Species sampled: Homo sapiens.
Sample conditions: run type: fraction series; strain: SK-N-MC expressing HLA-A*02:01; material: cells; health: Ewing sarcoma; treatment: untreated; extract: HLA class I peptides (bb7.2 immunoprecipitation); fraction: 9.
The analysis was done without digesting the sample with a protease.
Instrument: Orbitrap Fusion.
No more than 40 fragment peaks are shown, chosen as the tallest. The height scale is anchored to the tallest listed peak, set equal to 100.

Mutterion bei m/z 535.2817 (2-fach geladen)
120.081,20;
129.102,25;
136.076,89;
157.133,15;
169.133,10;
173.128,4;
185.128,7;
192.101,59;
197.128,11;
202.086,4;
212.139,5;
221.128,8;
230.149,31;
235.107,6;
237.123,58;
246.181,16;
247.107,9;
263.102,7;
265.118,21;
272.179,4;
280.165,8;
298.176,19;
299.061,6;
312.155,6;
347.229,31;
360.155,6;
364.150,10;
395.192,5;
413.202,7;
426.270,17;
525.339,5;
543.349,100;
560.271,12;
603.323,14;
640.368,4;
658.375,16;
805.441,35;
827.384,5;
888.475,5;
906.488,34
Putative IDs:
1. YTFDPVTKV (99%)
Molecular formula: C51H76N10O15
Theoretical neutral mass: 1068.5492 Da
Error: -0.3 ppm
Matched intensity: 78%
Backbone bonds with an ion: 6 of 8
Precursor neutral mass: 1068.549 Da
Identified fragments:
* 246.18 = y2+
* 347.23 = y3+
* 543.35 = y5+
* 272.18 = y5++
* 658.38 = y6+
* 805.44 = y7+
* 906.49 = y8+
* 265.12 = b2+
* 525.34 = y5-H2O+
* 640.37 = y6-H2O+
* 888.48 = y8-H2O+
* 247.11 = b2-H2O+
* 237.12 = a2+
* 169.13 = int(PV-CO)
* 197.13 = int(PV)
* 212.14 = int(TK-H2O)
* 230.15 = int(TK)
* 235.11 = int(FD-CO)
* 263.10 = int(FD)
* 280.17 = int(PVT-H2O)
* 298.18 = int(PVT)
* 312.16 = int(DPV)
* 360.16 = int(FDP)
* 364.15 = int(TFD)
* 413.20 = int(DPVT)
* 426.27 = int(PVTK)
* 120.08 = imm F
* 136.08 = imm Y